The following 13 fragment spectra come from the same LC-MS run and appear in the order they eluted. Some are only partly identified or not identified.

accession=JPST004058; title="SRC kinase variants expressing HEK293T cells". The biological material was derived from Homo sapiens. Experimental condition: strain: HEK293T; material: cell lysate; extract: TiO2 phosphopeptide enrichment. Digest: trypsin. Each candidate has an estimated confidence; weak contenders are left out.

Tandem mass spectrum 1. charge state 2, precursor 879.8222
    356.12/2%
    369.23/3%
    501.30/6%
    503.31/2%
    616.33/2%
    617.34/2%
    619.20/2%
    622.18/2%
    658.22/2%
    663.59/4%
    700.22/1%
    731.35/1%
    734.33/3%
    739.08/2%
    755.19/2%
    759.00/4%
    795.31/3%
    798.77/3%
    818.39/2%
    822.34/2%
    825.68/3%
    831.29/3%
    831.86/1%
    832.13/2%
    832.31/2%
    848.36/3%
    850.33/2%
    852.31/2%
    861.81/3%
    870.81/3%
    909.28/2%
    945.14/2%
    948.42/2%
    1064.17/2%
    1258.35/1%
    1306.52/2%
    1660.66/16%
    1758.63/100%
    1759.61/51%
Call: GNDS(+79.97)DGEGESDDPEKK
P(correct): 90%
Competing matches: none
Modified residues: phosphorylation on S4; Intensity explained: 47%
Assigned peaks:
y_4	501.30
y_5	616.33
y_6	731.35
y_7	818.39
b_7	755.19
b_12	1258.35
b_4-H3PO4	356.12
p-H2O^2	870.81
p	1758.63

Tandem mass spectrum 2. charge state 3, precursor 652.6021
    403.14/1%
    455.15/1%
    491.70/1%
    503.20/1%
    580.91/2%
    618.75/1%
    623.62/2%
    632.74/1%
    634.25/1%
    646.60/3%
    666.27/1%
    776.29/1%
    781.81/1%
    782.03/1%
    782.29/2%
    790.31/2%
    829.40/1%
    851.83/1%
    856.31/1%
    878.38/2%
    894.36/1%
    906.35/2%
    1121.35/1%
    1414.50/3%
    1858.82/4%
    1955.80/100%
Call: HRPSDHSY(+79.97)SDSTEMVK
P(correct): 20%
Competing matches: HRPSDHSYSDS(+79.97)TEMVK (15%); HRPSDHSYS(+79.97)DSTEMVK (10%); HRPSDHSYSDST(+79.97)EMVK (5%); other (50%)
Localization is not certain.
Assigned peaks (top candidate):
b_13^2	790.31
y_8-H2O	878.38
p-H2O^3	646.60
p	1955.80

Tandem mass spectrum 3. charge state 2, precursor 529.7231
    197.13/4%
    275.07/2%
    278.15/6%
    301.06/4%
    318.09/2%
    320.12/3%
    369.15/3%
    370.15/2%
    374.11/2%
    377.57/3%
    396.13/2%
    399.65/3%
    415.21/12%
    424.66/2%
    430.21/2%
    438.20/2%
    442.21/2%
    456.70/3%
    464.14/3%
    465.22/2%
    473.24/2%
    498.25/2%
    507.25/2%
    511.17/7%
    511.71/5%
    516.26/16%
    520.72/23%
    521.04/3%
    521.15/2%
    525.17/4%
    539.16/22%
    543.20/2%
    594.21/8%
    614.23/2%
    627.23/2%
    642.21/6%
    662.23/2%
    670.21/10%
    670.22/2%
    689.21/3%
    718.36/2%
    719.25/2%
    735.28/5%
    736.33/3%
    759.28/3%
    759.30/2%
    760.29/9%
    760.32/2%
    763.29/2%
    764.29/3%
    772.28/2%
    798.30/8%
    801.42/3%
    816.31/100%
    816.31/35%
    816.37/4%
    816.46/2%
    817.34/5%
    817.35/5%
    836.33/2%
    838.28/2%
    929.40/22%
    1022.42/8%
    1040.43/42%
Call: EIGY(+79.97)THMK
P(correct): 99%
Competing matches: none
Modified residues: phosphorylation on Y4; Intensity explained: 49%
Assigned peaks:
y_2	278.15
y_3	415.21
y_4	516.26
y_5	759.28
y_6	816.31
y_7	929.40
y_4-H2O	498.25
y_6-H2O	798.30
y_6-H2O^2	399.65
b_4-H2O	525.17
b_6-H2O	763.29
p-H2O^2	520.72
int. THM	370.15
int. GY(+79.97)TH	539.16

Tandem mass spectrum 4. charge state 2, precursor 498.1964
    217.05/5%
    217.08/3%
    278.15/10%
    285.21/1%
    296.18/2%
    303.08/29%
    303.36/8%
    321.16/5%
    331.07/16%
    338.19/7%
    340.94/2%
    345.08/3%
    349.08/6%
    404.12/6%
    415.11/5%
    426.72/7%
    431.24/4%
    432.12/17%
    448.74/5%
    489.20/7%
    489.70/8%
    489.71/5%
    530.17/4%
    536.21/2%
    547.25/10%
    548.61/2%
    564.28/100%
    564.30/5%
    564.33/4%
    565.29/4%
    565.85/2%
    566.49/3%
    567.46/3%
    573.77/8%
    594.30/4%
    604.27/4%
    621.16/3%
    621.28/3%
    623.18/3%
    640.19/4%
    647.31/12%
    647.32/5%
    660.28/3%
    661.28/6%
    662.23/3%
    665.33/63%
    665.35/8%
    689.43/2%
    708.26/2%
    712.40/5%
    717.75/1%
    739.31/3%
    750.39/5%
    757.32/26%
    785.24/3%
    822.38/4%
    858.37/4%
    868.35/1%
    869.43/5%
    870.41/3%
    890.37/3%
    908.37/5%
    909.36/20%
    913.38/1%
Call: SY(+79.97)TPEYR
P(correct): 98%
Competing matches: none
Modified residues: phosphorylation on Y2; Intensity explained: 51%
Assigned peaks:
y_2	338.19
y_4	564.28
y_5	665.33
y_6	908.37
b_2	331.07
b_3	432.12
y_2-NH3	321.16
y_4-NH3	547.25
y_5-H2O	647.32
b_5-H2O	640.19
a_2	303.08
a_3	404.12

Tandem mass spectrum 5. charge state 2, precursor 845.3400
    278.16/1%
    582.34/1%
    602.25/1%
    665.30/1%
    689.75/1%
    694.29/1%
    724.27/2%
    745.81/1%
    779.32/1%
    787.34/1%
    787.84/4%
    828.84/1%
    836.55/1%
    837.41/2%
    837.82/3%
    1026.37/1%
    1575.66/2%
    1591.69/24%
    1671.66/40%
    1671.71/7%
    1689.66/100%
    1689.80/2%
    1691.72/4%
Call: ELGC(+57.02)DRQS(+79.97)EEQMK
P(correct): 90%
Competing matches: none
Modified residues: carbamidomethylation on C4 and phosphorylation on S8; Intensity explained: 51%
Assigned peaks:
y_2	278.16
y_11^2	724.27
b_8	1026.37
p	1689.66

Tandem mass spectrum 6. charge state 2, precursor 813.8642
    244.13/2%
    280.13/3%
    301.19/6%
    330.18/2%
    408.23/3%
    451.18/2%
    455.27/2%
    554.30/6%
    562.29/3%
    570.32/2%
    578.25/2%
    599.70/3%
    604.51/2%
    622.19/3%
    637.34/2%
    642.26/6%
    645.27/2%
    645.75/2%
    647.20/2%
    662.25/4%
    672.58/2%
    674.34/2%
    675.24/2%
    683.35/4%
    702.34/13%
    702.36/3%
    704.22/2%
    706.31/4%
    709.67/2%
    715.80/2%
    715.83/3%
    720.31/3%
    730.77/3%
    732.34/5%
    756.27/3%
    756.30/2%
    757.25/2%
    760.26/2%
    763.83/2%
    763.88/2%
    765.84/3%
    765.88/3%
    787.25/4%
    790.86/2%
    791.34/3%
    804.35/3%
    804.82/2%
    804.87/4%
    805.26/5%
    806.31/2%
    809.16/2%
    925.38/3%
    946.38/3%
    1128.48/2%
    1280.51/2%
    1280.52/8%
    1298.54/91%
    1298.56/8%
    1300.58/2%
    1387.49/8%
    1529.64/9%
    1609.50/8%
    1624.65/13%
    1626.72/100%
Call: SGALPQQY(+79.97)PASGENK
P(correct): 90%
Competing matches: none
Modified residues: phosphorylation on Y8; Intensity explained: 56%
Assigned peaks:
y_7	702.34
y_11	1298.54
y_12^2	706.31
b_6	554.30
b_8	925.38
y_2-NH3	244.13
y_11-H2O	1280.52
p-H2O^2	804.87
p	1626.72

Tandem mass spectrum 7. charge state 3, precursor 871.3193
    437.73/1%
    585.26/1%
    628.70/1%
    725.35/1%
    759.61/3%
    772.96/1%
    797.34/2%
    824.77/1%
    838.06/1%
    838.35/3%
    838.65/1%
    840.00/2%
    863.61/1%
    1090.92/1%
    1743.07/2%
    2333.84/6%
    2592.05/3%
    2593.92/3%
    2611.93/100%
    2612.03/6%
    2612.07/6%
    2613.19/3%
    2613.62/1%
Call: DYGPGSY(+79.97)GGMDRDY(+79.97)GHGSYGGQR
P(correct): 10%
Competing matches: DYGPGSY(+79.97)GGMDRDYGHGSY(+79.97)GGQR (10%); DYGPGSYGGMDRDY(+79.97)GHGSY(+79.97)GGQR (5%); DYGPGSY(+79.97)GGMDRDYGHGS(+79.97)YGGQR (5%); other (70%)
Localization is not certain.
Assigned peaks (top candidate):
y_20^3	759.61
y_21	2333.84
p-H3PO4^3	838.65
p	2611.93

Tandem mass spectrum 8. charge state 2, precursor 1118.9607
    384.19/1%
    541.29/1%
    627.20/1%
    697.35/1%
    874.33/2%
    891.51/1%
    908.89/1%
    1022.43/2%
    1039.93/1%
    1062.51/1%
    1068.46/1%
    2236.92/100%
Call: TGGPAY(+79.97)GPSSDVSTASETESEK
P(correct): 30%
Competing matches: TGGPAYGPSS(+79.97)DVSTASETESEK (15%); TGGPAYGPS(+79.97)SDVSTASETESEK (10%); other (45%)
Localization is not certain.
Assigned peaks (top candidate):
y_10	1068.46
y_20^2	1039.93
b_5	384.19
p	2236.92

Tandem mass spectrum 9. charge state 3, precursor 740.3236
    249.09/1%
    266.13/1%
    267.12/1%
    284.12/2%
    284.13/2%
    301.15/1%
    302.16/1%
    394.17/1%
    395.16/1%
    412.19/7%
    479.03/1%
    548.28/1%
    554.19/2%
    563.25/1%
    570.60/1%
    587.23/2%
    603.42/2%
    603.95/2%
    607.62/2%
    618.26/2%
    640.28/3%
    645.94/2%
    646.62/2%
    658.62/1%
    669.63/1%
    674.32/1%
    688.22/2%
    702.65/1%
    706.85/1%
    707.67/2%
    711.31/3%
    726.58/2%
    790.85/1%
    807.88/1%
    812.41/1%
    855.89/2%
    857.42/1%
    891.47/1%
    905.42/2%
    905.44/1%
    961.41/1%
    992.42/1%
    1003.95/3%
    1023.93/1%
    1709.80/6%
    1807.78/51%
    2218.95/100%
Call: DPAQPMS(+79.97)PGEATQSGARPADR
P(correct): 90%
Competing matches: none
Modified residues: phosphorylation on S7; Intensity explained: 79%
Assigned peaks:
y_14^2	706.85
y_17	1807.78
y_19^2	1003.95
y_19^3	669.63
b_3	284.12
b_4	412.19
b_6	640.28
y_8-NH3	812.41
y_17-H3PO4	1709.80
b_4-H2O	394.17
b_4-NH3	395.16
b_10-H3PO4	992.42
p-H3PO4^3	707.67
p	2218.95
int. ATQ	301.15

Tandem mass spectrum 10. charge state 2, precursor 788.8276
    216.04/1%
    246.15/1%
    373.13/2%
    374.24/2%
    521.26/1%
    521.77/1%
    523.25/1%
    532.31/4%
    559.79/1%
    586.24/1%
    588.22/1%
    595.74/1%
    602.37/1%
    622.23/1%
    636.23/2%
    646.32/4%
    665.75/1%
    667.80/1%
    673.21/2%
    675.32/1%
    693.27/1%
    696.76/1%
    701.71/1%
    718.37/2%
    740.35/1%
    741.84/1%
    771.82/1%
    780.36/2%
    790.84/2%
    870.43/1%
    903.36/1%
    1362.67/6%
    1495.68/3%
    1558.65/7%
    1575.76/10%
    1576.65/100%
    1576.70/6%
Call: YEY(+79.97)HWADGTNIK
P(correct): 85%
Competing matches: other (15%)
Modified residues: phosphorylation on Y3; Intensity explained: 62%
Assigned peaks:
y_3	374.24
y_5	532.31
y_7	718.37
y_9^2	521.26
b_4	673.21
p	1576.65

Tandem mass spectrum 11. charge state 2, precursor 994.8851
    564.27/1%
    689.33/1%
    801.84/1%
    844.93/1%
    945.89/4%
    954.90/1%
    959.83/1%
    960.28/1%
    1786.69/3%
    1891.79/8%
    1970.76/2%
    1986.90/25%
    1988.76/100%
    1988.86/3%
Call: SDY(+79.97)S(+79.97)PHISC(+57.02)HDELLR
P(correct): 40%
Competing matches: SDYS(+79.97)PHIS(+79.97)C(+57.02)HDELLR (5%); other (55%)
Localization is not certain.
Assigned peaks (top candidate):
y_13	1786.69
b_7	960.28
p-H3PO4^2	945.89
p	1988.76

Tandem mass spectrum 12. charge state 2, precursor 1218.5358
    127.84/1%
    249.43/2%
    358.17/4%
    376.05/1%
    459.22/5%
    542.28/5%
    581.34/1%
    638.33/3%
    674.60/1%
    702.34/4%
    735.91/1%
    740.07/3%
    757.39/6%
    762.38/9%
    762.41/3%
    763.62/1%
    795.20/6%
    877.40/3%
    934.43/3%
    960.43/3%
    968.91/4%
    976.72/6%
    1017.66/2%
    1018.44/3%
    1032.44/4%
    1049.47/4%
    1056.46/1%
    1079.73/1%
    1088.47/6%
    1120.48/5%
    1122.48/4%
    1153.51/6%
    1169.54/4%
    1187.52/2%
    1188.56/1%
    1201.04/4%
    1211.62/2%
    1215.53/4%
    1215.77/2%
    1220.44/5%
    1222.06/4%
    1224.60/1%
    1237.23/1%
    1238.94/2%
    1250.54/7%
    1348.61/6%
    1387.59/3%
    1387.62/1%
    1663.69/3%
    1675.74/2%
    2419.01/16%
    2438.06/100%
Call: GATGATTTIY(+79.97)AVEADGDPNAGFEK
P(correct): 70%
Competing matches: GATGATTT(+79.97)IYAVEADGDPNAGFEK (10%); GATGATT(+79.97)TIYAVEADGDPNAGFEK (5%)
Localization is not certain.
Assigned peaks (top candidate):
y_7	762.38
y_8	877.40
y_9	934.43
y_10	1049.47
y_11	1120.48
y_13	1348.61
b_5	358.17
b_6	459.22
b_11	1088.47
b_14	1387.62
y_10-NH3	1032.44
p-H3PO4^2	1169.54

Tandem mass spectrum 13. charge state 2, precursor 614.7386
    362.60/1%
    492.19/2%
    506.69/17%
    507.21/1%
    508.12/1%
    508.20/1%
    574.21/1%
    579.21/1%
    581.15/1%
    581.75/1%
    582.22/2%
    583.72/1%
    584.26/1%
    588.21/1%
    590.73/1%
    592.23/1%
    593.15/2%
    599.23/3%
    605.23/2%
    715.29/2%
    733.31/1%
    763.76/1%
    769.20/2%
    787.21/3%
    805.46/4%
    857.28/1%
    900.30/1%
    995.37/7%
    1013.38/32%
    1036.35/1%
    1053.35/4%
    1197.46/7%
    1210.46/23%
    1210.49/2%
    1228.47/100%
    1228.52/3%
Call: GTGLLS(+79.97)SDY(+79.97)R
P(correct): 45%
Competing matches: GTGLLSS(+79.97)DY(+79.97)R (25%); GTGLLS(+79.97)S(+79.97)DYR (20%)
Localization is not certain.
Assigned peaks (top candidate):
y_5	787.21
y_6	900.30
y_7	1013.38
y_5-H2O	769.20
y_7-H2O	995.37
y_8-NH3	1053.35
b_9-H2O	1036.35
p	1228.47